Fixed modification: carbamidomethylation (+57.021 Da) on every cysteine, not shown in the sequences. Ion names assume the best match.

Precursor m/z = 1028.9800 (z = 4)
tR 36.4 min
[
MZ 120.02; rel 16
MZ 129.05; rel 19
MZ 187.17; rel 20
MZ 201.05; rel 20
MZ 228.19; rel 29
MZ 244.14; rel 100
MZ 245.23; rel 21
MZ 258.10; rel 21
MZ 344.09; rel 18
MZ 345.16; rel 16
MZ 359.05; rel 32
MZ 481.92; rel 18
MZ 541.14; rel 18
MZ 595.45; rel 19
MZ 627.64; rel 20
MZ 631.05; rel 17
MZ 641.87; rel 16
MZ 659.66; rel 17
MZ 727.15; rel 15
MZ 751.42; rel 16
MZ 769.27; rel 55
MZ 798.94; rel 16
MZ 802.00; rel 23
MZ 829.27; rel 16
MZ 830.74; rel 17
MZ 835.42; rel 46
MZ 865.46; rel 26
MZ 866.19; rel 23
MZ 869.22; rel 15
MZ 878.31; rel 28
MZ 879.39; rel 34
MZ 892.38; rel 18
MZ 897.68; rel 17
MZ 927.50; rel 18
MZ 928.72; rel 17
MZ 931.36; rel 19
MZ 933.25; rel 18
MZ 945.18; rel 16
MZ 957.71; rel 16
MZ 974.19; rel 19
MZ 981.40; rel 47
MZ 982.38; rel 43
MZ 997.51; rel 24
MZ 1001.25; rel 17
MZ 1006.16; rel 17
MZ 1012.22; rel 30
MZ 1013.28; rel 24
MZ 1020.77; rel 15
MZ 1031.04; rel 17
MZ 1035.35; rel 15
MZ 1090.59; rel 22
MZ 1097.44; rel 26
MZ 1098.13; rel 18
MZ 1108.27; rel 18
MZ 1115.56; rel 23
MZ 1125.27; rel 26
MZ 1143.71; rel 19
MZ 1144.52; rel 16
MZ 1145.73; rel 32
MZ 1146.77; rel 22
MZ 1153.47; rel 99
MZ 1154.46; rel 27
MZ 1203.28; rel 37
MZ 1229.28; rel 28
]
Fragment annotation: 244.14 y2 +PK; 359.05 y3 +D; 1012.22 y8; 1125.27 y9 +I; 659.66 b12^2; 981.40 b18^2; 1153.47 b21^2 +PMD; 769.27 b21^3; 835.42 b23^3 +VV; 129.05 y1-18; 1108.27 y9-17; 187.17 a2; 120.02 imm. F; 1013.28 y8+i
Match: TIDKCQPFAEAGAEVKDTPMDVVEAADVIFCCVSDPK
Probability: 0.90
Precursor mass error: +0.5 ppm
Share of listed intensity explained: 35%
Backbone bonds with an ion: 8 of 36
Taxon: Drosophila melanogaster
Order not shown by the fragments: T1-G12, A13-T18, P19-D21, E24-V28, F30-S34, P36-K37

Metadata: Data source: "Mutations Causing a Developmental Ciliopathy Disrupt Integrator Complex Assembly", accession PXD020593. Species listed for the study: Drosophila melanogaster and Homo sapiens. Conditions of this sample: strain: S2. The digestion used trypsin. Data were collected on Orbitrap Fusion. The fragment scans are low resolution (about ±0.5 m/z).